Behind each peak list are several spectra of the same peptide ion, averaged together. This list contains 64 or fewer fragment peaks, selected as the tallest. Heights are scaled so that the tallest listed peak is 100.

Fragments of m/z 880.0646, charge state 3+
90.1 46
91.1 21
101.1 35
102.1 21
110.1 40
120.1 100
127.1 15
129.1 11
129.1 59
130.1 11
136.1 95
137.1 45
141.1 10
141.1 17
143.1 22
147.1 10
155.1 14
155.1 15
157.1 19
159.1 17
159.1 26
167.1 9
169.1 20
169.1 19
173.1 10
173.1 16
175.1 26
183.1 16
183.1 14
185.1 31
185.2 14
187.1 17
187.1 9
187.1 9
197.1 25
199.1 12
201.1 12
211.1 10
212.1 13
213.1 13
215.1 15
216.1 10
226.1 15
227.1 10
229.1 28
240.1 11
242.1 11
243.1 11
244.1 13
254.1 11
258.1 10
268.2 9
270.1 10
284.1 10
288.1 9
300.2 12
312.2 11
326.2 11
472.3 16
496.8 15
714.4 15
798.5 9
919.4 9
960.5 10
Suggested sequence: QN[+0.9840]GDGVGGSITYDYEGFGIGGAISSSK[+0.9840], tentative, 50%; Q[+0.9840]NGDGVGGSITYDYEGFGIGGAISSSK[+0.9840], doubtful, 10%
Annotated peaks for the first candidate:
90.1 46 ?
91.1 21 ?
101.1 35 a1
102.1 21 ?
110.1 40 ?
120.1 100 imm(F)
127.1 15 ?
129.1 11 ?
129.1 59 ?
130.1 11 ?
136.1 95 imm(Y)
137.1 45 ?
141.1 10 ?
141.1 17 ?
143.1 22 ?
147.1 10 ?
155.1 14 ?
155.1 15 ?
157.1 19 ?
159.1 17 ?
159.1 26 ?
167.1 9 ?
169.1 20 ?
169.1 19 ?
173.1 10 ?
173.1 16 ?
175.1 26 ?
183.1 16 ?
183.1 14 ?
185.1 31 ?
185.2 14 ?
187.1 17 ?
187.1 9 ?
187.1 9 ?
197.1 25 ?
199.1 12 ?
201.1 12 ?
211.1 10 ?
212.1 13 ?
213.1 13 ?
215.1 15 ?
216.1 10 ?
226.1 15 b2-H2O
227.1 10 ?
229.1 28 ?
240.1 11 ?
242.1 11 ?
243.1 11 ?
244.1 13 b2
254.1 11 ?
258.1 10 ?
268.2 9 ?
270.1 10 ?
284.1 10 b3-NH3
288.1 9 ?
300.2 12 ?
312.2 11 ?
326.2 11 ?
472.3 16 ?
496.8 15 ?
714.4 15 ?
798.5 9 ?
919.4 9 ?
960.5 10 ?

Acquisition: The sample originates from Escherichia coli. The spectra were recorded with HCD fragmentation. Fragment m/z values are accurate only to about 0.5.